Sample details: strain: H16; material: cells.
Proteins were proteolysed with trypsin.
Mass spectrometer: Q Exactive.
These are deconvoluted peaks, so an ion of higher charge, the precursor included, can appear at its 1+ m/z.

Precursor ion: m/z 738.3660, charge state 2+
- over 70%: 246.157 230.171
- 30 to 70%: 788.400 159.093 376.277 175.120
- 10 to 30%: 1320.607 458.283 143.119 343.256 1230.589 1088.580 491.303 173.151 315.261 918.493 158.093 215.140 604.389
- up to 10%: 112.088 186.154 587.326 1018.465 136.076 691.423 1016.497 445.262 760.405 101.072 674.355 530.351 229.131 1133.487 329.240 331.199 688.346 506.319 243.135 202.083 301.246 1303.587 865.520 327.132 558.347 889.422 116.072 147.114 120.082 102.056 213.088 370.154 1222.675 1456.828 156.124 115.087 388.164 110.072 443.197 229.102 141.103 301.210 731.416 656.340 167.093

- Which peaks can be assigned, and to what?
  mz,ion
175.120,y1 +R
246.157,y2 +A
688.346,y6
889.422,y8 +SN
1018.465,y9 +E
1133.487,y10 +D
343.256,b1 +[+229.1629]-L
458.283,b2 +D
587.326,b3 +E
674.355,b4 +S
788.400,b5 +N
1016.497,b7 +PM
1230.589,b9 +VD
158.093,y1-NH3
229.131,y2-NH3
656.340,b4-H2O
315.261,a1
760.405,a5
443.197,int. PMVD
102.056,immonium E
112.088,immonium R-NH3
230.171,cleaved tag

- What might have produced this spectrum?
  [+229.1629]-LDESNPMVDAR (0.90)

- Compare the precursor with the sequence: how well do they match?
  Calculated m/z 738.3717 implies an error of -7.7 ppm.

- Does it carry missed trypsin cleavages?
  The peptide contains none.

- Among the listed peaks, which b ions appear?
  b1, b2, b3, b4, b5, b7 and b9.

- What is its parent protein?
  CpaF family protein (cpaF2, Q0K4T6), residues 148 to 158.